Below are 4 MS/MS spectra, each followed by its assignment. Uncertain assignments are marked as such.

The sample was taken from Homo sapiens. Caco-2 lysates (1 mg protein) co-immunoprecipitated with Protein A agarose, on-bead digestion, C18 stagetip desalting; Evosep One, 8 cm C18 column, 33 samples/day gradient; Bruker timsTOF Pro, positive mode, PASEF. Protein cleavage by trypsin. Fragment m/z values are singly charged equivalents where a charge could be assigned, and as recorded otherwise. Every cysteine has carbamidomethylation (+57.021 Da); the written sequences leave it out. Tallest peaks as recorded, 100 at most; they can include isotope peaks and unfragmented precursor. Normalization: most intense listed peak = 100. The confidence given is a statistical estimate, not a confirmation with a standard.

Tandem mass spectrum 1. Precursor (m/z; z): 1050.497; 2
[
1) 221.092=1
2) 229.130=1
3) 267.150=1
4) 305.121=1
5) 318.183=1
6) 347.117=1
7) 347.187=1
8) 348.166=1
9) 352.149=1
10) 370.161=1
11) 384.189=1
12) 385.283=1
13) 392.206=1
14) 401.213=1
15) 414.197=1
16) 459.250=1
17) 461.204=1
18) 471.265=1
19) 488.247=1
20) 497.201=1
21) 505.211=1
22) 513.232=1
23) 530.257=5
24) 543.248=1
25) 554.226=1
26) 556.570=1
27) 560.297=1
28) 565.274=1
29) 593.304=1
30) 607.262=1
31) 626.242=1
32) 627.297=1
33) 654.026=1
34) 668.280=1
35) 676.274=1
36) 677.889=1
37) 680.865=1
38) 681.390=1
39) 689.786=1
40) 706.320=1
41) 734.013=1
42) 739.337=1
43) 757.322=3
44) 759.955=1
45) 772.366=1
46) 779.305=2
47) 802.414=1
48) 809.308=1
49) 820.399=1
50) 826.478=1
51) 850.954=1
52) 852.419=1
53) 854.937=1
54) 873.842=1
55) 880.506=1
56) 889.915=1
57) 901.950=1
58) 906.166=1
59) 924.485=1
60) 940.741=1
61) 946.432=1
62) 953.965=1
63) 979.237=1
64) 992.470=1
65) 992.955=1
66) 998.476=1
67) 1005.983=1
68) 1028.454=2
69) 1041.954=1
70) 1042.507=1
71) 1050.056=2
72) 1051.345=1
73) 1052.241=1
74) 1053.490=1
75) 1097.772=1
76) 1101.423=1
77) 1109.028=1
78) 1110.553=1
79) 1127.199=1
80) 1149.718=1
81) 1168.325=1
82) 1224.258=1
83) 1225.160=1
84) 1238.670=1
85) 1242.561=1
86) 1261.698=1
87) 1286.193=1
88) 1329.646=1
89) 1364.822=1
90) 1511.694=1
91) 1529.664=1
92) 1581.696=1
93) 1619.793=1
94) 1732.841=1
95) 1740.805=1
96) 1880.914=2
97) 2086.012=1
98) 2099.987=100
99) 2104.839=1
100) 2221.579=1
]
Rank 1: TNGKEPELLEPIPYEFMA + a sodium ion in place of a proton (+21.982 Da) (site open) [0.40]
Peak identities:
221.09 y2 +MA
497.20 y4 +EF
757.32 y6 +PY
401.21 b4
530.26 b5 +E
802.41 b14++
1732.84 b15 +E
1005.98 b17++ +FM
384.19 b4-NH3
513.23 b5-NH3
2099.99 precursor

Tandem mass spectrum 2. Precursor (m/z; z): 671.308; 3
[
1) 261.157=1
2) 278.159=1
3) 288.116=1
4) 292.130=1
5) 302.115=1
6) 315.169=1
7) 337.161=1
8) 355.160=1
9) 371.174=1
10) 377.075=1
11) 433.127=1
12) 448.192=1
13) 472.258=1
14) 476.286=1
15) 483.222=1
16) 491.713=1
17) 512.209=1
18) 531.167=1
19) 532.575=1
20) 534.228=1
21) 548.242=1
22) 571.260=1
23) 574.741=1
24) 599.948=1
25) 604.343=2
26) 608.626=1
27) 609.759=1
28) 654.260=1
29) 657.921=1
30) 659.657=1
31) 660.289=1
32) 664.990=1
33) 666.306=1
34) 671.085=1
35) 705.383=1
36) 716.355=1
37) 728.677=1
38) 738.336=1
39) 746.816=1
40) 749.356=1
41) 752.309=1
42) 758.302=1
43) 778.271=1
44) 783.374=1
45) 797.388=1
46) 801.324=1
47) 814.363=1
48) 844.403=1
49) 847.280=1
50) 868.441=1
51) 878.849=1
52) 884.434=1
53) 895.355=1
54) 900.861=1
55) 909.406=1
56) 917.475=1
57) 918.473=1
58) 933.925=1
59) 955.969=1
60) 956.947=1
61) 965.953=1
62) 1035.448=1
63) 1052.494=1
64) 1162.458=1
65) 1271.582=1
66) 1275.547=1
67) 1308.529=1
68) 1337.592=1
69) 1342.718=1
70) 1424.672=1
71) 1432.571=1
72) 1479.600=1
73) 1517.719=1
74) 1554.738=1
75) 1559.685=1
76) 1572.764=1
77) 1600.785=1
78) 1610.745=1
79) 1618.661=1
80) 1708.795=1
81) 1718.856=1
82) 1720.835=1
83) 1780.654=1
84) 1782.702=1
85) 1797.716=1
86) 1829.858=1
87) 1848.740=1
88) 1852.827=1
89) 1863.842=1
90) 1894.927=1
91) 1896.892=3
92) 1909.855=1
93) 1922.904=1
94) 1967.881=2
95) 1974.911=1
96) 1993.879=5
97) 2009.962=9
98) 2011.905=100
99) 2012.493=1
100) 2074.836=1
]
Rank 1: DTANWLEINPDTGAISTR plus a potassium ion in place of a proton (+37.956 Da), site not determined [0.40]
Peak identities:
476.29 y4
604.34 y6 +GA
705.38 y7 +T
917.48 y9 +PD
1424.67 y13
1610.75 y14 +W
1896.89 y17 +TAN
288.12 b3 +DTA
2011.91 precursor
918.47 y9 13C

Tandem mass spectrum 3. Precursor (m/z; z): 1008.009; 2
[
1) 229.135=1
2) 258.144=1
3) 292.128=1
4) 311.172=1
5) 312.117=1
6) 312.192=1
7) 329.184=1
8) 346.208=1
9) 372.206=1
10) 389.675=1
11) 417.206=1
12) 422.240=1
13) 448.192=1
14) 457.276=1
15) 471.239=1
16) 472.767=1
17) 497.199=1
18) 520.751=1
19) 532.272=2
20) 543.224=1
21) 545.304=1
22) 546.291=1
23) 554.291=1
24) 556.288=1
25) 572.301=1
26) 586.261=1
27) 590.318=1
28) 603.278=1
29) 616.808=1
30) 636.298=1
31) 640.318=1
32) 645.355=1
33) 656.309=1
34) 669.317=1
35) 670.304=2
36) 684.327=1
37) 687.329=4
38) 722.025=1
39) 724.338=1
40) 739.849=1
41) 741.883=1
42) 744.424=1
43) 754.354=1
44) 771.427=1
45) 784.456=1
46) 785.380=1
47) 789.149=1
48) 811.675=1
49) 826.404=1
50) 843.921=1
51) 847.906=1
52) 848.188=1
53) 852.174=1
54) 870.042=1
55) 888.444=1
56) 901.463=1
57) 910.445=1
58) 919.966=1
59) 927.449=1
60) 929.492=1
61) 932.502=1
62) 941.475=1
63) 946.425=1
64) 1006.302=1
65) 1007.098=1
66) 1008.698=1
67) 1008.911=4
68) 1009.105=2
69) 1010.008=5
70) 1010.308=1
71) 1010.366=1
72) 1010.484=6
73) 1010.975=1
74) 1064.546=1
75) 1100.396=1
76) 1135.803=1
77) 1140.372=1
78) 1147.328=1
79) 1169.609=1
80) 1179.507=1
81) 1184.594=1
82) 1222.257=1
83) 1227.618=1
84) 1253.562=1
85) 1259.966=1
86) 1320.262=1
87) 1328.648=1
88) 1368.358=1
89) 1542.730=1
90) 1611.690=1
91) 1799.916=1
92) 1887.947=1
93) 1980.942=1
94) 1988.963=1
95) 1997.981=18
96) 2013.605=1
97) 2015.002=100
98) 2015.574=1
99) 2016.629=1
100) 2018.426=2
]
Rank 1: QSLKDDPSQSANVLGEAQK [0.60]
Peak identities:
346.21 y3 +AQK
532.27 y5 +GE
645.36 y6 +L
744.42 y7 +V
929.49 y9 +AN
843.92 y16++
1799.92 y17 +L
329.18 b3 +QSL
457.28 b4 +K
572.30 b5 +D
687.33 b6 +D
636.30 b12++
258.14 y2-NH3
311.17 b3-H2O
554.29 b5-H2O
669.32 b6-H2O
670.30 b6-NH3
1253.56 b12-H2O
826.40 b16-H2O++
2015.00 precursor

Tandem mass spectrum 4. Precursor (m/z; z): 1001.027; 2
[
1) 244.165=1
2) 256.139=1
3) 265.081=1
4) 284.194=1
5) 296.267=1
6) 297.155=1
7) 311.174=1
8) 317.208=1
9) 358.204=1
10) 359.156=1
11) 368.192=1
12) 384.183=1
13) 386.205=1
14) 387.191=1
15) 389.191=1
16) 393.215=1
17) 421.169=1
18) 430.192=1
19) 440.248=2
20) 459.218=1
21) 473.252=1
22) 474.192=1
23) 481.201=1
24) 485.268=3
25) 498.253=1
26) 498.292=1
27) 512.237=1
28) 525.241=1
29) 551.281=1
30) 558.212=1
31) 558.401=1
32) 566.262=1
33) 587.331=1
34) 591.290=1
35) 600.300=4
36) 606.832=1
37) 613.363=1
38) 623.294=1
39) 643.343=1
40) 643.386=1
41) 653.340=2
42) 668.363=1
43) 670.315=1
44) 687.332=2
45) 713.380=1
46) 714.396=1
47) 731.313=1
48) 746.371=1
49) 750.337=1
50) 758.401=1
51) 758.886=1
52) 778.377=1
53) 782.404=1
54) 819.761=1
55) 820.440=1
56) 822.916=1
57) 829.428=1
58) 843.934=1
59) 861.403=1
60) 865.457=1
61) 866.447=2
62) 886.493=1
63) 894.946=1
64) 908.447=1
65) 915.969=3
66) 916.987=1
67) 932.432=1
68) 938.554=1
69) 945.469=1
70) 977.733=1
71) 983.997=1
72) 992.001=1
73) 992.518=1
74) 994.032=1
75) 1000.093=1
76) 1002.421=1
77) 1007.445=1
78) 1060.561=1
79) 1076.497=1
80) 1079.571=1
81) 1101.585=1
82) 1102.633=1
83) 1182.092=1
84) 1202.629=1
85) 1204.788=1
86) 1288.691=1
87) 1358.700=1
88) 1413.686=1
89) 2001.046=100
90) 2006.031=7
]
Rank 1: GITNVDLSTVDKDQSIAPK [0.90]
Chemical formula: C85H145N23O32; Share of listed intensity explained: 67%; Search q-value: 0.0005; Protein match: Dolichyl-diphosphooligosaccharide--protein glycosyltransferase subunit 2 (RPN2, P04844)
Peak identities:
244.17 y2 +PK
643.39 y6
758.40 y7 +D
886.49 y8 +K
1288.69 y12
758.89 y14++ +DL
865.46 y16++ +NV
915.97 y17++ +T
386.21 b4
485.27 b5 +V
600.30 b6 +D
713.38 b7 +L
1358.70 b13
843.93 b16++ +QSI
498.29 y5-NH3
368.19 b4-H2O
782.40 b8-H2O
778.38 b15-H2O++
992.52 precursor-NH3++
2001.05 precursor